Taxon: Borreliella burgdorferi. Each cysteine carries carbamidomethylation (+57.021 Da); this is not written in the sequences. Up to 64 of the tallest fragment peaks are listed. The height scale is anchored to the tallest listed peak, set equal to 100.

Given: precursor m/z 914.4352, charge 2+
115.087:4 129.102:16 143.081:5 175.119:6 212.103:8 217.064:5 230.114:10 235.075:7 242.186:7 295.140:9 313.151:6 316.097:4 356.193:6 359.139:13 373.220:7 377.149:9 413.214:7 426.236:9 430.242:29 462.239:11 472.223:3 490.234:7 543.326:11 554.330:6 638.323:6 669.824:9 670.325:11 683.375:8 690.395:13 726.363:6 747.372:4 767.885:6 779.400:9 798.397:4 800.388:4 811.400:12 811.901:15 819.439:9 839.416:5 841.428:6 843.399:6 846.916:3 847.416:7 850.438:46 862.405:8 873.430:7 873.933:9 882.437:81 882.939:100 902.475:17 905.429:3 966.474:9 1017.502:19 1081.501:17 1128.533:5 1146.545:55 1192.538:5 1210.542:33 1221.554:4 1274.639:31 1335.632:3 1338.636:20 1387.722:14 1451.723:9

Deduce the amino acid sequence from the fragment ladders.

The precursor ion (m/z 914.4352, charge 2+) has a neutral mass of 1826.856 Da.

Starting from water plus a proton (19.018), the y series reads from the C-terminus:
y1 175.119: +156.101 = R
y3 373.220: +198.101 = a mass that would fit P + T
y4 430.242: +57.022 = G
y5 543.326: +113.084 = L/I
y6 690.395: +147.069 = F
y7 819.439: +129.044 = E
y8 966.474: +147.035 = M(+15.99)
y9 1081.501: +115.027 = D
y10 1210.542: +129.041 = E
y11 1338.636: +128.094 = K
y12 1451.723: +113.087 = L/I
What is left from the last y ion to MH+: 376.14 = a gap, not read here

b series, reading in from the N-terminus, initial value a proton (1.007):
b2 143.081: +142.074 = perhaps A + A
b3 230.114: +87.033 = S
b4 377.149: +147.035 = M(+15.99)
b5 490.234: +113.085 = L/I
b7 747.372: +257.138 = a mass that would fit E + K, or R + T
b8 862.405: +115.033 = D

Partial sequence: [gap 142.074]SM(+15.99)LKEDM(+15.99)EFLG[gap 198.101]R. L = Leu or Ile.

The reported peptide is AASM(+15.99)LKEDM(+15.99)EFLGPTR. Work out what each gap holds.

- AA: calculated 142.074, observed 142.074
- PT: calculated 198.100, observed 198.101
Peptide mass: 1826.854 Da (calculated).

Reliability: 0.99
Fragment ions: 115.087 = a2, 143.081 = b2, 175.119 = y1, 212.103 = b3-18, 230.114 = b3, 313.151 = b4-64, 356.193 = y3-17, 359.139 = b4-18, 373.220 = y3, 377.149 = b4, 413.214 = y4-17, 426.236 = b5-64, 430.242 = y4, 462.239 = a5, 472.223 = b5-18, 490.234 = b5, 543.326 = y5, 554.330 = b6-64, 669.824 = y11^2, 670.325 = y11^2 isotope, 683.375 = b7-64, 690.395 = y6, 726.363 = y12^2, 747.372 = b7, 798.397 = b8-64, 811.400 = y14-64^2, 811.901 = y14-64^2 isotope, 819.439 = y7, 843.399 = y14^2, 862.405 = b8, 882.437 = p-64^2, 882.939 = p-64^2 isotope, 902.475 = y8-64, 905.429 = p-18^2, 966.474 = y8, 1017.502 = y9-64, 1081.501 = y9, 1146.545 = y10-64, 1192.538 = y10-18, 1210.542 = y10, 1221.554 = b11-64, 1274.639 = y11-64, 1338.636 = y11, 1387.722 = y12-64, 1451.723 = y12